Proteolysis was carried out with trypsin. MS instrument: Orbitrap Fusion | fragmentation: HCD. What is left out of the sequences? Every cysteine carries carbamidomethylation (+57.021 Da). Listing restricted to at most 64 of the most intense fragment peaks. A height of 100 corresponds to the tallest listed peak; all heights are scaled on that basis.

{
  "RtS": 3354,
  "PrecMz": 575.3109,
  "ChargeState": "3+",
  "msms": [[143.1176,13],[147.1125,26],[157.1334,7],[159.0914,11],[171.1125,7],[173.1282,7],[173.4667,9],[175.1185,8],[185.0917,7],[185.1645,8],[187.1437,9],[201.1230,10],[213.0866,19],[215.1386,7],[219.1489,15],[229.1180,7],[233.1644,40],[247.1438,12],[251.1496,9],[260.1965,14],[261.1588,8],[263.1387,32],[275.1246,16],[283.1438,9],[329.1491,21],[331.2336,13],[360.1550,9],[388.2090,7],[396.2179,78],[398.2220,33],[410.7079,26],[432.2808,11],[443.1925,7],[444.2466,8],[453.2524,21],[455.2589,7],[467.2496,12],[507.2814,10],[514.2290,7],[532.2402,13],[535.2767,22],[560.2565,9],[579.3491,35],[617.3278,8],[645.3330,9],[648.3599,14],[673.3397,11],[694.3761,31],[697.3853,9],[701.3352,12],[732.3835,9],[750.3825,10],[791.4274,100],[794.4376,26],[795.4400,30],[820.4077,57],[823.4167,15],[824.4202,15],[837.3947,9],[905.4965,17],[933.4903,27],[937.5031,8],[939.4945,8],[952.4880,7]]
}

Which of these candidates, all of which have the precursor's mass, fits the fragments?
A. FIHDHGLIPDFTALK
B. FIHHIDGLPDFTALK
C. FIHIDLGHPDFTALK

Result: B, FIHHIDGLPDFTALK.

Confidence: 99%
Identified fragments: internal GL-CO 143.12 | y1 147.11 | internal GL 171.11 | internal PD-CO 185.09 | internal ID-CO 201.12 | internal PD 213.09 | internal ID 229.12 | a2 233.16 | internal IH 251.15 | y2 260.20 | b2 261.16 | internal HH 275.12 | y3 331.23 | internal PDF 360.16 | internal IHH 388.21 | y7++ 396.22 | b3 398.22 | b7++ 410.71 | y4 432.28 | y8-NH3++ 444.25 | b8++ 467.25 | a4 507.28 | internal PDFTA 532.24 | b4 535.28 | y5 579.35 | b5 648.36 | y6 694.38 | y13++ 732.38 | y7 791.43 | b7 820.41 | a8 905.50 | b8 933.49